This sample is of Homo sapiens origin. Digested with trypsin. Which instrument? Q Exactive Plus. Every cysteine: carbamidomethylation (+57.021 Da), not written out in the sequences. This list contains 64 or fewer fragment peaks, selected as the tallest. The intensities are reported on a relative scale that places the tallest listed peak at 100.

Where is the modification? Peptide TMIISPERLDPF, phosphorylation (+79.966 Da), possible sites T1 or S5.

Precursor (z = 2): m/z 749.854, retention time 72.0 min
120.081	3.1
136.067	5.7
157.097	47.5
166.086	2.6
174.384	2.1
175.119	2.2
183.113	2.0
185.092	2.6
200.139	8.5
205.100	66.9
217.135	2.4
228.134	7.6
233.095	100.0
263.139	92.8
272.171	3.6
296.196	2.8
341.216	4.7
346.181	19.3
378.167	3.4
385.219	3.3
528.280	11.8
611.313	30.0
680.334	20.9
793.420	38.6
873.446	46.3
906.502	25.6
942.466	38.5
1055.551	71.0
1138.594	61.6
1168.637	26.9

S5 fits b2 at 233.095 and b3 at 346.181; the alternative, T1, fails to. TMIIS[+79.9663]PERLDPF, with S5 as the site.

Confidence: 0.99
Ions assigned:
120.081  imm F
166.086  y1
205.100  a2
233.095  b2
263.139  y2
346.181  b3
378.167  y3
385.219  internal RLD
528.280  b5-H3PO4
611.313  internal PERLD
873.446  y7
942.466  y8-H3PO4
1055.551  y9-H3PO4
1138.594  b10-H3PO4
1168.637  y10-H3PO4